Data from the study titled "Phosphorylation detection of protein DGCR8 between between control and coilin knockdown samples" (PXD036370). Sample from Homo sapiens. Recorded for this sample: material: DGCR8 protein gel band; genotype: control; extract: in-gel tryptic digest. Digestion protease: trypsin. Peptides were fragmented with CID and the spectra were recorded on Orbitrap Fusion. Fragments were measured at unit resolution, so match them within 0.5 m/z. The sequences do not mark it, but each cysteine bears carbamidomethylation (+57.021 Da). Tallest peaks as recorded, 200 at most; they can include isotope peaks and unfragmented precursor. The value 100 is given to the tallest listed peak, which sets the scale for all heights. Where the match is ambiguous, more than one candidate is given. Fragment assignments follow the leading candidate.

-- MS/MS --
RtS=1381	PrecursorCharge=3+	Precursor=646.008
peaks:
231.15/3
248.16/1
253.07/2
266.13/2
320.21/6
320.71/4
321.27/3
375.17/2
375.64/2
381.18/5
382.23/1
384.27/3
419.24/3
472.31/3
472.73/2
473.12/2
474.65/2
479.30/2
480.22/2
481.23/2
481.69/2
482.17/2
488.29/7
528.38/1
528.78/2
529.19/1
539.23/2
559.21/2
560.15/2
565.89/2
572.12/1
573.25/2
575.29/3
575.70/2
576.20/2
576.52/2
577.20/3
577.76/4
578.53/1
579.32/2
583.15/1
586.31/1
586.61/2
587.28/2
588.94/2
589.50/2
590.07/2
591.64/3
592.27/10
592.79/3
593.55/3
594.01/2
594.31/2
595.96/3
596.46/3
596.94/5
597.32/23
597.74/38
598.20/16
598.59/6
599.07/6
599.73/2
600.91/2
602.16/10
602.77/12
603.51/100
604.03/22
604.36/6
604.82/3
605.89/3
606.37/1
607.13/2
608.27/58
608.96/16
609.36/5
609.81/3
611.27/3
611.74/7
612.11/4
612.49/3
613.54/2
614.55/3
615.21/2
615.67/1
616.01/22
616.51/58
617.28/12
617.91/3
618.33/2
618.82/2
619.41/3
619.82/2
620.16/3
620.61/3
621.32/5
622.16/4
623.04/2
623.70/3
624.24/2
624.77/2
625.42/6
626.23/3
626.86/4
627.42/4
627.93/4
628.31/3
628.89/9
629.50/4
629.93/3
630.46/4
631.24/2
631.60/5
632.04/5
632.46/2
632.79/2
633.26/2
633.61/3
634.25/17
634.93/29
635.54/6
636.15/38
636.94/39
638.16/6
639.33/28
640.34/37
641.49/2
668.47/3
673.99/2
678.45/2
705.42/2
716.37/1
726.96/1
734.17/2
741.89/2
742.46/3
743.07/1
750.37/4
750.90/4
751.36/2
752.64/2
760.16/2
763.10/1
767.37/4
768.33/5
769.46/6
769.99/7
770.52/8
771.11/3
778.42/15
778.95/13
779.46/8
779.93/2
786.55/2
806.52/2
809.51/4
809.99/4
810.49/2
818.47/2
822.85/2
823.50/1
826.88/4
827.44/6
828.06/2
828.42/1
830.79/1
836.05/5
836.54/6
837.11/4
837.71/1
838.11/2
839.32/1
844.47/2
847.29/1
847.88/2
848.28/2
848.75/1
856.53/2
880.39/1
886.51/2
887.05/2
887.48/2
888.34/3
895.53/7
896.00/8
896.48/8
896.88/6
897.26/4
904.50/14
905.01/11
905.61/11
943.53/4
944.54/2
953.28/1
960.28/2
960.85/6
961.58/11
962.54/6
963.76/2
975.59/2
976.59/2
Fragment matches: 961.58 [y7]; 778.42 [y13++]; 904.50 [y15++]; 603.51 [y15+++]; 266.13 [b2]; 381.18 [b3]; 575.29 [b5]; 975.59 [b9]; 616.01 [y10-H2O++]; 597.32 [b15+++ or y15-H2O+++]; 608.27 [b11-H2O++ or b11-NH3++]; 640.34 [precursor-H2O+++]; 382.23 [b3 isotope]; 962.54 [y7 isotope]
Suggested sequence: KHDPPLSSIPCLH[Oxidation]YKK
Conf.: moderate
Not ruled out: KHDPPLSSIP[Oxidation]CLHYKK - very weak
The fragments leave the site open.
Source protein: Microprocessor complex subunit DGCR8 (DGCR8, Q8WYQ5) | Residues: 342-357 | Organism: Homo sapiens